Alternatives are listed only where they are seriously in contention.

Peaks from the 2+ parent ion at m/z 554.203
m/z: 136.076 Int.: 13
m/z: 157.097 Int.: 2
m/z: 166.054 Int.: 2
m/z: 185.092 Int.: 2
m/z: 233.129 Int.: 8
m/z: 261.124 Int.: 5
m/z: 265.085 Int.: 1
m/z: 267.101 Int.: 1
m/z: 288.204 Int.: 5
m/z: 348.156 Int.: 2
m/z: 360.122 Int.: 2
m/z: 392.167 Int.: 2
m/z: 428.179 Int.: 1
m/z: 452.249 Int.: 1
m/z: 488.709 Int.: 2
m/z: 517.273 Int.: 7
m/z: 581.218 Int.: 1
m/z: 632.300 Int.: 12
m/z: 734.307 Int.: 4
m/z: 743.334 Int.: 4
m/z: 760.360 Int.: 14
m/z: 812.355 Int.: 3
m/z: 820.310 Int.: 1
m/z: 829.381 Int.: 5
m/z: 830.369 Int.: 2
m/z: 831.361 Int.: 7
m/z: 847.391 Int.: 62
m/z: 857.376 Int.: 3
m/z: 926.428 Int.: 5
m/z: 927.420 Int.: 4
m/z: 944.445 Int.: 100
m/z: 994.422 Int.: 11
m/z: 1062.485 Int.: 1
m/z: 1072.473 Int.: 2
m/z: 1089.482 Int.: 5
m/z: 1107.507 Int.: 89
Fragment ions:
265.085	y2
581.218	b5-H2O
Candidate: QPDEEPM(+15.99)DM
Certainty: 55%
Precursor neutral mass: 1106.391 Da
Probable second peptide in the scan: YPSQDNDRL, charge 2, m/z 554.26; its peaks: b2 261.124, y2 288.204, b3 348.156, y4 517.273, y5 632.300, y6 760.360, b7 820.310, y7 847.391, y8 944.445

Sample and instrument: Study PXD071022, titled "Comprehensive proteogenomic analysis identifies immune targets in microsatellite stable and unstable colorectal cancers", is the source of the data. The material is from Homo sapiens. The sample: material: primary tumor tissue (large intestine); clinical group: colorectal adenocarcinoma; extract: HLA class I peptides (W6/32 immunoprecipitation). The peptides were analyzed without enzymatic digestion. Tandem mass spectra were obtained on Orbitrap Ascend.